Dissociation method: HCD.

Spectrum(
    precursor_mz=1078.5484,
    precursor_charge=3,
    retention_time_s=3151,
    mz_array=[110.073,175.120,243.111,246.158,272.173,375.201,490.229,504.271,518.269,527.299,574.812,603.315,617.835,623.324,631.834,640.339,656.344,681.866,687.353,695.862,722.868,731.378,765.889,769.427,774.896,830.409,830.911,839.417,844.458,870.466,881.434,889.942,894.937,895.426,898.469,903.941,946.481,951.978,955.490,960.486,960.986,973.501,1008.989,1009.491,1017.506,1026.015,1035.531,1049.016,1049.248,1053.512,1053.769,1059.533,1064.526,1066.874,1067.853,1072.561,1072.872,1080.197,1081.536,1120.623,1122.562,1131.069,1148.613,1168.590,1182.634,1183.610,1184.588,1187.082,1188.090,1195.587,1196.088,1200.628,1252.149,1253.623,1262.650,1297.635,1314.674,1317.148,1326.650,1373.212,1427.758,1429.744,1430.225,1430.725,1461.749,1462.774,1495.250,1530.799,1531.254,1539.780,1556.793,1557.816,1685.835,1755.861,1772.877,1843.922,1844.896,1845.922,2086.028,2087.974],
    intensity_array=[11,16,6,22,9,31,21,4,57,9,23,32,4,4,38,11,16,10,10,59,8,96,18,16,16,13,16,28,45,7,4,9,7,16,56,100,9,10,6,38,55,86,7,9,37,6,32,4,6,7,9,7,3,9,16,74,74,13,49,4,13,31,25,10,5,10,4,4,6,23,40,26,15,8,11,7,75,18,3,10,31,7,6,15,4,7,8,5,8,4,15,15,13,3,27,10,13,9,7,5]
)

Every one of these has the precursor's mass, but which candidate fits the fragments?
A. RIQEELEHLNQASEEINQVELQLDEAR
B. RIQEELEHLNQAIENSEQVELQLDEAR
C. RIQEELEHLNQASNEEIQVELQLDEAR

RIQEELEHLNQASEEINQVELQLDEAR, listed as A. Matches among the b and y ions: 39 for A, 33 for B and 34 for C.

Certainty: almost certain
Ion assignments:
- y1 +R, 175.120
- y2 +A, 246.158
- y3 +E, 375.201
- y4 +D, 490.229
- y5 +L, 603.315
- y6 +Q, 731.378
- y7 +L, 844.458
- y8 +E, 973.501
- y9 +V, 1072.561
- y10 +Q, 1200.628
- y11 +N, 1314.674
- y12 +I, 1427.758
- y13 +E, 1556.793
- y14 +E, 1685.835
- y15 +S, 1772.877
- y16 +A, 1843.922
- y18 +NQ, 2086.028
- y20++ +HL, 1168.590
- b4, 527.299
- b5 +E, 656.344
- b6 +L, 769.427
- b7 +E, 898.469
- b8 +H, 1035.531
- b8++, 518.269
- b9 +L, 1148.613
- b9++, 574.812
- b10 +N, 1262.650
- b10++, 631.834
- b11++ +Q, 695.862
- b12 +A, 1461.749
- b13++ +S, 774.896
- b14++ +E, 839.417
- b15++ +E, 903.941
- b16++ +I, 960.486
- b17++ +N, 1017.506
- b18++ +Q, 1081.536
- b19++ +V, 1131.069
- b20++ +E, 1195.587
- b24++, 1430.225
- y8-H2O, 955.490
- y10-NH3, 1183.610
- y11-NH3, 1297.635
- y13-NH3, 1539.780
- y15-NH3, 1755.861
- b7-NH3, 881.434
- b10-NH3++, 623.324
- b11-NH3++, 687.353
- b12-NH3++, 722.868
- b13-H2O++, 765.889
- b14-H2O++, 830.409
- b14-NH3++, 830.911
- b15-H2O++, 894.937
- b15-NH3++, 895.426
- b16-NH3++, 951.978
- b17-NH3++, 1008.989
- b19-NH3++, 1122.562
- b20-NH3++, 1187.082
- a9, 1120.623
- precursor-NH3+++, 1072.872
- int NQ, 243.111
- Imm-H, 110.073
- b16++ 13C, 960.986
- b17-NH3++ 13C, 1009.491
- b20++ 13C, 1196.088
- b24++ 13C, 1430.725